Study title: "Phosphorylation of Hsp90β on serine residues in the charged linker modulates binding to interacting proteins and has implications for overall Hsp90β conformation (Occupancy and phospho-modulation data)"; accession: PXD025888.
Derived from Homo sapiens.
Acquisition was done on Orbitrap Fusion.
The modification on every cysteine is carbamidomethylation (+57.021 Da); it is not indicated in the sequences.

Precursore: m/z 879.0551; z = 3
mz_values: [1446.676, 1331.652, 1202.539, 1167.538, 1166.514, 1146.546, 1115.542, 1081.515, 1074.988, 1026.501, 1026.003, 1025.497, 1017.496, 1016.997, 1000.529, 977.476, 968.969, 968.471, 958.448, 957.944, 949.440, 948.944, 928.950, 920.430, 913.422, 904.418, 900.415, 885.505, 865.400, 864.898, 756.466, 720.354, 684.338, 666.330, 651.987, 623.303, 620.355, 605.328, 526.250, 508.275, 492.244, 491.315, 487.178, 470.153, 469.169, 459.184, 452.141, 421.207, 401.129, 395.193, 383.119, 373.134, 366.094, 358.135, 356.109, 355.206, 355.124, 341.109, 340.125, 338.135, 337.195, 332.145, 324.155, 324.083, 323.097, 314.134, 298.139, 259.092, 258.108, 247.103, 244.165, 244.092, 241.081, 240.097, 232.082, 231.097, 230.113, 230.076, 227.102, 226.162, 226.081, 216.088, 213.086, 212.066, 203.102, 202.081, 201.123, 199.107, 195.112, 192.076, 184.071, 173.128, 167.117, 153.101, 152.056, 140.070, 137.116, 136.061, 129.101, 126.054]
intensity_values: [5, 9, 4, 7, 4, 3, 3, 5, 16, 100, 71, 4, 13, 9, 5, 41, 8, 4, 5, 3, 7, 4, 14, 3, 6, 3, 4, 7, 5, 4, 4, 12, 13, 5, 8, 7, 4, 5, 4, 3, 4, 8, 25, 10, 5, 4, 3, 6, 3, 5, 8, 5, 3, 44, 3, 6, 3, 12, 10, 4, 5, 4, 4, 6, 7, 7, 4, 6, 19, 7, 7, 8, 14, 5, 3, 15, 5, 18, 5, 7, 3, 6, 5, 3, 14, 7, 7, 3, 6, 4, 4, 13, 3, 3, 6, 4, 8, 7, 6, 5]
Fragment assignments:
| m/z | ion |
|---|---|
| 226.162 | y2 |
| 355.206 | y3 |
| 491.315 | y4 |
| 620.355 | y5 |
| 756.466 | y6 |
| 885.505 | y7 |
| 1000.529 | y8 |
| 1115.542 | y9 |
| 864.898 | y14++ |
| 1074.988 | y18++ |
| 230.076 | b2 |
| 358.135 | b3 |
| 487.178 | b4 |
| 137.116 | y1-H2O |
| 337.195 | y3-H2O |
| 1331.652 | y11-H3PO4 |
| 666.330 | y11-H3PO4++ |
| 1446.676 | y12-H3PO4 |
| 928.950 | y16-H3PO4++ |
| 977.476 | y17-H3PO4++ |
| 1026.003 | y18-H3PO4++ |
| 212.066 | b2-H2O |
| 340.125 | b3-H2O |
| 341.109 | b3-NH3 |
| 469.169 | b4-H2O |
| 470.153 | b4-NH3 |
| 202.081 | a2 |
| 459.184 | a4 |
| 167.117 | internal-PP-CO |
| 195.112 | internal-PP |
| 199.107 | internal-EP-CO |
| 227.102 | internal-EP |
| 230.113 | internal-QE-CO |
| 240.097 | internal-QE-H2O |
| 244.092 | internal-DQ |
| 258.108 | internal-QE |
| 298.139 | internal-PEA |
| 324.155 | internal-EPP |
| 355.124 | internal-DQE-H2O |
| 373.134 | internal-DQE |
| 395.193 | internal-PPEA |
| 421.207 | internal-EPPP |
| 492.244 | internal-PPPEA |
| 508.275 | internal-PPEAL |
| 526.250 | internal-PEALD |
| 605.328 | internal-PPPEAL |
| 623.303 | internal-PPEALD |
| 865.400 | y14++ iso1 |
| 1026.501 | y18-H3PO4++ iso1 |
Candidates:
1. NDQEPPPEALDFS(ph)DDEK(+8)EK(+8)EAK(+8): high
Modifications: phosphorylation on S13, a heavy SILAC label on K17, a heavy SILAC label on K19 and a heavy SILAC label on K22
Mass error: -0.1 ppm
Protein match: H/ACA ribonucleoprotein complex non-core subunit NAF1 (NAF1, Q96HR8)
Protein's organism: Homo sapiens
Observed mass: 2634.143 Da
Order not shown by the fragments: N1-D2, P5-E8, A9-S13, A21-K22